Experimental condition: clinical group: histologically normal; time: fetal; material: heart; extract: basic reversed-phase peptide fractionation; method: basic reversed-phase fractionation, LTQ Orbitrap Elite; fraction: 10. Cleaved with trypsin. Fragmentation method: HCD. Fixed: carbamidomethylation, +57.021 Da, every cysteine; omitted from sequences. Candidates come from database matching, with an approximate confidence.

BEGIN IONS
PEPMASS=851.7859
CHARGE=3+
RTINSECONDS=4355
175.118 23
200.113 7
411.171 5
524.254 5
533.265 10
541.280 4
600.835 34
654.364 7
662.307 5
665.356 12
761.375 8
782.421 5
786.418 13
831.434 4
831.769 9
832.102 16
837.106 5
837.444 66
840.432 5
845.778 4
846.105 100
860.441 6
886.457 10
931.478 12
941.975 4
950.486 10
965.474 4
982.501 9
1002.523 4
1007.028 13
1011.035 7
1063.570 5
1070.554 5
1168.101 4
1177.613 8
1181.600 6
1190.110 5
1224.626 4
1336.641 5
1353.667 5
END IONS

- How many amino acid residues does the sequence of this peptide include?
  Length: 21 residues.

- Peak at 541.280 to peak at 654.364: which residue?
  Here the gap is 113.084, a match for leucine or isoleucine (L/I) with its residue mass of 113.084.

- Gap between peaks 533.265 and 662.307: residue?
  With a residue mass of 129.043, glutamate (E) matches the gap of 129.042.

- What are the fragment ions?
  846.105 precursor-NH3+++, 600.835 y10++, 175.118 y1, 786.418 y13++, 1007.028 y17++, 931.478 y8, 665.356 y11++, 533.265 y4, 950.486 y16++, 886.457 y15++, 982.501 b8, 761.375 y6, 1177.613 y20++, 1011.035 b17++, 654.364 b5, 200.113 b1, 860.441 y7, 1181.600 b20-NH3++, 1190.110 b20++, 411.171 b3-NH3, 782.421 b6, 1353.667 b11, 662.307 y5, 1063.570 y18++, 1070.554 y9-NH3, 524.254 b4-NH3, 1336.641 b11-NH3, 941.975 y16-NH3++, 1224.626 b10, 541.280 b4, 965.474 b8-NH3, 1002.523 b17-NH3++, 845.778 precursor-H2O+++

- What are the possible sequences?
  [Carbamyl]-RNNLLQAELEELRAVVEQTER
Match probability: 99%
Also possible: none